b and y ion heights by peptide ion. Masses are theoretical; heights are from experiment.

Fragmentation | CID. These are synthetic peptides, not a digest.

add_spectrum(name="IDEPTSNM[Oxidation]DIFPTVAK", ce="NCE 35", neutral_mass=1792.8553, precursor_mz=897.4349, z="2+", ions={718.858: (1000, "y13^2"), 515.319: (390, "y5"), 662.387: (340, "y6"), 1279.551: (190, "b11"), 1132.483: (130, "b10"), 783.379: (120, "y14^2"), 1151.577: (90, "y10"), 1238.609: (80, "y11"), 1037.534: (70, "y9"), 775.471: (60, "y7"), 1576.720: (50, "b14"), 1436.709: (40, "y13"), 757.336: (30, "b7"), 890.498: (30, "y8"), 1019.399: (30, "b9"), 1339.656: (30, "y12"), 317.218: (20, "y3"), 556.261: (20, "b5"), 840.893: (20, "y15^2"), 1647.757: (20, "b15"), 358.161: (10, "b3"), 643.293: (10, "b6"), 1477.651: (10, "b13")})

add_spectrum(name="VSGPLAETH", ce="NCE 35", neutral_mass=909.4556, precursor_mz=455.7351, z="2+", ions={362.685: (1000, "y7^2"), 724.362: (890, "y7"), 654.346: (270, "b7"), 187.108: (260, "b2"), 667.341: (240, "y6"), 811.394: (230, "y8"), 386.167: (190, "y3"), 406.201: (190, "y8^2"), 334.174: (150, "y6^2"), 257.124: (110, "y2"), 244.129: (70, "b3"), 525.303: (70, "b6"), 570.288: (70, "y5"), 156.077: (40, "y1"), 755.393: (30, "b8"), 341.182: (20, "b4"), 285.648: (10, "y5^2")})

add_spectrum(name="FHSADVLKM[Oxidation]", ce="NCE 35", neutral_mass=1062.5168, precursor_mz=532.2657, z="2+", ions={779.397: (1000, "y7"), 285.135: (850, "b2"), 458.731: (317, "y8^2"), 770.383: (283, "b7"), 898.478: (217, "b8"), 449.743: (183, "b8^2"), 506.301: (167, "y4"), 692.365: (167, "y6"), 294.148: (133, "y2"), 166.053: (117, "y1"), 372.167: (100, "b3"), 558.231: (100, "b5"), 657.299: (100, "b6"), 407.232: (67, "y3"), 621.328: (67, "y5"), 443.204: (33, "b4")})